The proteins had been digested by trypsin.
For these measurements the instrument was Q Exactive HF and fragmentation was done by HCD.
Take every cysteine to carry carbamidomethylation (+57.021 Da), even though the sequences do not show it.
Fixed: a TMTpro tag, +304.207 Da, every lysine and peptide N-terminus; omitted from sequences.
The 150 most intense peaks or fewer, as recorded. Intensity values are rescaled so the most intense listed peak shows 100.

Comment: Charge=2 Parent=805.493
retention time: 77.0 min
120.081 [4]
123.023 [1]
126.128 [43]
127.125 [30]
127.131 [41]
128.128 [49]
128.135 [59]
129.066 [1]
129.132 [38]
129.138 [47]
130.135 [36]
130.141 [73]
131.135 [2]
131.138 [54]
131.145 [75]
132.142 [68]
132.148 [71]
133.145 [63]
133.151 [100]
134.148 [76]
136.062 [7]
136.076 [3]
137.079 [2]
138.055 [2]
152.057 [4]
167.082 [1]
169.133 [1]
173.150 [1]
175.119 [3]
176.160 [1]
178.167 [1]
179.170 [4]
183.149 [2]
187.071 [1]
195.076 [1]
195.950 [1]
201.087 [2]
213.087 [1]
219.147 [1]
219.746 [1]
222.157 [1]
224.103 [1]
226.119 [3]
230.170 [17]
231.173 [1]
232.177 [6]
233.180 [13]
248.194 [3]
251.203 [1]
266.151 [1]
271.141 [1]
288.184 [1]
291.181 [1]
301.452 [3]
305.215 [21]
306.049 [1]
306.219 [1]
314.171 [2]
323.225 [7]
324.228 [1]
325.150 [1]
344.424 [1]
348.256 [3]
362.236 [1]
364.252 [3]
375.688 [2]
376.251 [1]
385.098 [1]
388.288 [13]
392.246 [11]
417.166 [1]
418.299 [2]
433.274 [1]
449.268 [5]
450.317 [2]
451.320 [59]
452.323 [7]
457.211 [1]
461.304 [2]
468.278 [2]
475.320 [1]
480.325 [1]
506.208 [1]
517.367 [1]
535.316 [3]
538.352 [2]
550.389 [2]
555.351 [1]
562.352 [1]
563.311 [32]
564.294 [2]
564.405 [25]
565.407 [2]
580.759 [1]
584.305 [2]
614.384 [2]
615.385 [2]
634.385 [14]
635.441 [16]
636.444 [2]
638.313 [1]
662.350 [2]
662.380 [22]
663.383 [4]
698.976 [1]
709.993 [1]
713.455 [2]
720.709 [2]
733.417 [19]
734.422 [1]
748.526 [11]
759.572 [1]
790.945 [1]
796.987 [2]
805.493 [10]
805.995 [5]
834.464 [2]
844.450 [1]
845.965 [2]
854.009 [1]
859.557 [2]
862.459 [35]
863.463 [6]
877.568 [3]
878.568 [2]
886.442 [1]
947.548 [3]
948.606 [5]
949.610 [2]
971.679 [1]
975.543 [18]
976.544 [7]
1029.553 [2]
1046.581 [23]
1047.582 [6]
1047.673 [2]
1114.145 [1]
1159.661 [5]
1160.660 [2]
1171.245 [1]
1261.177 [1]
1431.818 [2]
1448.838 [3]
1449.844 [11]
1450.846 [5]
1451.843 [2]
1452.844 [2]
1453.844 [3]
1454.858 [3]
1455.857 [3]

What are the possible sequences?
SGNVAELALK (0.99)

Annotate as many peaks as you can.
[(451.32, "y_1"), (564.41, "y_2"), (635.44, "y_3"), (748.53, "y_4"), (877.57, "y_5"), (948.61, "y_6"), (1047.67, "y_7"), (392.25, "b_1"), (449.27, "b_2"), (563.31, "b_3"), (662.38, "b_4"), (733.42, "b_5"), (862.46, "b_6"), (975.54, "b_7"), (1046.58, "b_8"), (1159.66, "b_9"), (859.56, "y_5-18"), (844.45, "b_6-18"), (1029.55, "b_8-17"), (364.25, "a_1"), (535.32, "a_3"), (634.39, "a_4"), (834.46, "a_6"), (947.55, "a_7"), (796.99, "prec-17(2+)"), (805.49, "prec(2+)"), (201.09, "internal AE"), (271.14, "internal GNV"), (314.17, "internal AEL"), (305.22, "cleaved tag"), (126.13, "reporter ion"), (127.13, "reporter ion"), (127.13, "reporter ion"), (128.13, "reporter ion"), (128.14, "reporter ion"), (129.13, "reporter ion"), (129.14, "reporter ion"), (130.14, "reporter ion"), (130.14, "reporter ion"), (131.14, "reporter ion"), (131.14, "reporter ion"), (131.15, "reporter ion"), (132.14, "reporter ion"), (132.15, "reporter ion"), (133.15, "reporter ion"), (133.15, "reporter ion"), (134.15, "reporter ion"), (306.22, "cleaved tag 13C"), (452.32, "y_1 13C"), (565.41, "y_2 13C"), (636.44, "y_3 13C"), (663.38, "b_4 13C"), (734.42, "b_5 13C"), (806.00, "prec(2+) 13C"), (863.46, "b_6 13C"), (878.57, "y_5 13C"), (949.61, "y_6 13C"), (976.54, "b_7 13C"), (1047.58, "b_8 13C"), (1160.66, "b_9 13C")]